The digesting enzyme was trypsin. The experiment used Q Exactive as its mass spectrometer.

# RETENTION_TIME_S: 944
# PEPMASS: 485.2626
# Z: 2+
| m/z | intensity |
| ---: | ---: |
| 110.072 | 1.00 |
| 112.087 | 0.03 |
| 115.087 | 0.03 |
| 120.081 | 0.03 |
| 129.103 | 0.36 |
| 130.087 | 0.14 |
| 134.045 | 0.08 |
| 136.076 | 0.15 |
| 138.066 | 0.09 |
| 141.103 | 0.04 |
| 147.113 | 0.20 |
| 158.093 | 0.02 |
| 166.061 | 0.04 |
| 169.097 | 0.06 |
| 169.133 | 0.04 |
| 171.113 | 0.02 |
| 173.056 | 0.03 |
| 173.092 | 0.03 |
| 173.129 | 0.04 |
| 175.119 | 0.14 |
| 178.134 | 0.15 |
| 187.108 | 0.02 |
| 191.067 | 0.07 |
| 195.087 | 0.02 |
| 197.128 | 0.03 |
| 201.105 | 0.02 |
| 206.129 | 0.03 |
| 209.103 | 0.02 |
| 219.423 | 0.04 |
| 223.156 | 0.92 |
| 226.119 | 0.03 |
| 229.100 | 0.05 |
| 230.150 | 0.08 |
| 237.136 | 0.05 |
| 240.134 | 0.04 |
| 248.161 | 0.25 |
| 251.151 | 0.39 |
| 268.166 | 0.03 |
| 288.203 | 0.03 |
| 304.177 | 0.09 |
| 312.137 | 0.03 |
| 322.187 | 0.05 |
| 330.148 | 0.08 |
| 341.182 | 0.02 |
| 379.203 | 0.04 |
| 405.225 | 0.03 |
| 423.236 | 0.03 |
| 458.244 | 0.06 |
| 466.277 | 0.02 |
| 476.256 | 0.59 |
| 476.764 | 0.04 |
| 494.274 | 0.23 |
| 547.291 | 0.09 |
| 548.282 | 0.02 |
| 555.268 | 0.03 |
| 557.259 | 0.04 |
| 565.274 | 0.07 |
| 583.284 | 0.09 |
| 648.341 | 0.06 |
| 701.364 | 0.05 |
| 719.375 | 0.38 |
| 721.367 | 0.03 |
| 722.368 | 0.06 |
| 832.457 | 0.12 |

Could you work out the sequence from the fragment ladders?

From precursor m/z 485.2626 and charge 2+, the neutral mass comes to 968.511 Da.

y fragments, read from the C-terminus, starting with one water and one proton (19.018):
y1 147.113: +128.095 = K
y2 248.161: +101.048 = T
y3 379.203: +131.042 = M
y4 476.256: +97.053 = P
y5 547.291: +71.035 = A
y6 648.341: +101.050 = T
y7 719.375: +71.034 = A
y8 832.457: +113.082 = L/I
From the last y ion to the intact peptide (MH+): 137.06 = H

Take a proton (1.007) as the start and read the b series from the N-terminus:
b2 251.151: +250.144 = maybe H + L/I; order not shown
b3 322.187: +71.036 = A
b4 423.236: +101.049 = T
b5 494.274: +71.038 = A
b7 722.368: +228.094 = maybe D + L/I, or E + V, or M + P, or N + N; order not shown
Between the last b ion and the whole peptide (MH+ - H2O): 229.14 = maybe K + T; order not shown

The peptide comes out as HIATAPMTK, calculated mass 968.511 Da. The steps do not tell L from I, so the letters chosen there are not shown by the ladders.

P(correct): 0.99
Matched peaks:
110.072,imm(H)
223.156,a2
476.256,y4
251.151,b2
719.375,y7
129.103,y1-H2O
248.161,y2
494.274,b5
147.113,y1
130.087,y1-NH3
832.457,y8
304.177,b3-H2O
547.291,y5
330.148,internal PMT
230.150,y2-H2O
458.244,y4-H2O
648.341,y6
169.097,internal AP
722.368,b7
701.364,y7-H2O
229.100,internal PM
322.187,b3
379.203,y3
141.103,internal AP-CO
423.236,b4
312.137,internal PMT-H2O
405.225,b4-H2O
173.092,internal AT
341.182,internal ATAP
201.105,internal PM-CO
466.277,a5